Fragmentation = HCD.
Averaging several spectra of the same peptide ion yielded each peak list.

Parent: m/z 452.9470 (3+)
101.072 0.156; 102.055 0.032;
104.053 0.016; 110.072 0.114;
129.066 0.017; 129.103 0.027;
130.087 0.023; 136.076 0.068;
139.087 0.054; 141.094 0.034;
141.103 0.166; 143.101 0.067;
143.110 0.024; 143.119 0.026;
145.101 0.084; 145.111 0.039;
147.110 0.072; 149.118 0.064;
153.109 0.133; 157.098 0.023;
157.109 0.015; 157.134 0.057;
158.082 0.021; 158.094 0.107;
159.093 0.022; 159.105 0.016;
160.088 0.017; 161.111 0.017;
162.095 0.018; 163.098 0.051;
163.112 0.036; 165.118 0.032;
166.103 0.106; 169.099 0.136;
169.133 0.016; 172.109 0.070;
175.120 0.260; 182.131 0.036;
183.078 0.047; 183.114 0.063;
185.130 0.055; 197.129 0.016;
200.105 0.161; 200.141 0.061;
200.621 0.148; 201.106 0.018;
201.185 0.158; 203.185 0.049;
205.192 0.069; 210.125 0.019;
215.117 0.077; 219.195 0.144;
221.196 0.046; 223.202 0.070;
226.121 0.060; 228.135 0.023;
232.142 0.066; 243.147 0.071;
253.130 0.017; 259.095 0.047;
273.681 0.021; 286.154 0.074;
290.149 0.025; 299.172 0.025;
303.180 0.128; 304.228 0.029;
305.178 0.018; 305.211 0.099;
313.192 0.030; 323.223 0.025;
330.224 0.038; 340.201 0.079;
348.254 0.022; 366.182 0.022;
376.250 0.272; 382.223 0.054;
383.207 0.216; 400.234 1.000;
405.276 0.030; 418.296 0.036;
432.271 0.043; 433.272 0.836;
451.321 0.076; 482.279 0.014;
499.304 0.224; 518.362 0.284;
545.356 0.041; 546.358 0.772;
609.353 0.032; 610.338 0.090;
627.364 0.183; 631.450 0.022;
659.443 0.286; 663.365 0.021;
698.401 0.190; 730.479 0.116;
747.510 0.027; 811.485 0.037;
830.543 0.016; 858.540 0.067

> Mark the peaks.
[(101.072, "imm Q"), (129.066, "int(AG)"), (141.103, "int(PA-28)"), (157.109, "y1-18"), (157.134, "int(LA-28)"), (158.094, "y1-17"), (169.099, "int(PA)"), (169.133, "int(VP-28)"), (172.109, "int(AQ-28)"), (175.120, "y1"), (185.130, "int(LA)"), (197.129, "int(VP)"), (200.105, "int(AQ)"), (200.141, "int(QV-28)"), (200.621, "y4(2+)"), (201.106, "int(AQ) M+1"), (215.117, "y2-17"), (226.121, "int(PAG)"), (228.135, "int(QV)"), (232.142, "y2"), (286.154, "y3-17"), (299.172, "int(AQV)"), (303.180, "y3"), (305.211, "intact tag"), (313.192, "int(LAQ)"), (348.254, "a1"), (376.250, "b1"), (382.223, "y4-18"), (383.207, "y4-17"), (400.234, "y4"), (405.276, "a2"), (433.272, "b2"), (482.279, "y5-17"), (499.304, "y5"), (518.362, "a3"), (546.358, "b3"), (610.338, "y6-17"), (627.364, "y6"), (631.450, "a4"), (659.443, "b4"), (698.401, "y7"), (730.479, "b5"), (811.485, "y8"), (830.543, "a6"), (858.540, "b6")]

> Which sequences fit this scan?
* [iTRAQ8plex]-AGILAQVPAGR, probability 0.99

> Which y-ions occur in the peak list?
y1, y2, y3, y4, y5, y6, y7 and y8.

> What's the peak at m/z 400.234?
m/z: 400.234 | Ion: y4 | Description: the last 4 residues (PAGR), charge 1+

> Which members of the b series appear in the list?
b1, b2, b3, b4, b5 and b6.